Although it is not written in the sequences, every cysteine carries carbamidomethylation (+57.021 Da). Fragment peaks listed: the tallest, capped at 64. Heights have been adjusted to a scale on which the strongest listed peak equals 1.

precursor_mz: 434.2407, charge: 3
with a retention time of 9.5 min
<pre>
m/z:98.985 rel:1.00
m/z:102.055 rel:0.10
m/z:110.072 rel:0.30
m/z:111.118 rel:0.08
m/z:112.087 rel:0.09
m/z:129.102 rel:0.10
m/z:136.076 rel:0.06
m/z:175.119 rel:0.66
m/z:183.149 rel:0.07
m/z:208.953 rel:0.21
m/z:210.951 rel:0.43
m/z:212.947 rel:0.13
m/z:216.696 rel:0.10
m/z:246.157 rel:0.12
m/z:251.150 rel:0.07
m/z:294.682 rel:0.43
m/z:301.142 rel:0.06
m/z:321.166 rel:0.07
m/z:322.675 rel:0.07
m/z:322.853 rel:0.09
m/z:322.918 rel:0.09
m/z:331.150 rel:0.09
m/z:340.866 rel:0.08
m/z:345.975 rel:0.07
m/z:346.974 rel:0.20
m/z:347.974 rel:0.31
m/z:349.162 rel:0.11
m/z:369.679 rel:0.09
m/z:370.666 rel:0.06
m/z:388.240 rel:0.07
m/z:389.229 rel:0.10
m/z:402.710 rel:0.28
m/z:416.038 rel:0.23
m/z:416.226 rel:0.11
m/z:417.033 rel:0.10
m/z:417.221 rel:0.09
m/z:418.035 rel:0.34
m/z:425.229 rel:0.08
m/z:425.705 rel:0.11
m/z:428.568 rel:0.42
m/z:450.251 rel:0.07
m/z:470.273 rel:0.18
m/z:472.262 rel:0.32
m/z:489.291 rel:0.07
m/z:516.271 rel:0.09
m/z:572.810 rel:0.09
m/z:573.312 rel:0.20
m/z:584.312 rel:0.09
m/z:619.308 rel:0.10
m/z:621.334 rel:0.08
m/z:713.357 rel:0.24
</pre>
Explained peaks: 175.119 [y1] | 294.682 [y5²⁺] | 428.568 [precursor-NH3³⁺] | 472.262 [y4-NH3] | 713.357 [b7] | 470.273 [b4] | 416.226 [y8²⁺] | 102.055 [immonium E] | 572.810 [y11²⁺] | 516.271 [y10²⁺] | 112.087 [immonium R-NH3] | 584.312 [b6] | 489.291 [y4] | 388.240 [y3]
ID: RIAEGGEVTGRR
Assignment confidence: 99%
Formula: C52H93N21O18; Error: -0.4 ppm; Intensity explained: 34%; Bonds covered: 8 of 11; From protein: Orotate phosphoribosyltransferase (pyrE, Q0RRU5); Species: Frankia alni; Observed mass: 1299.700 Da

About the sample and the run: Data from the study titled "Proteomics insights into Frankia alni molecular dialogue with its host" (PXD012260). Origin (species): Frankia alni ACN14a. Digestion enzyme: trypsin. Acquired on Q Exactive.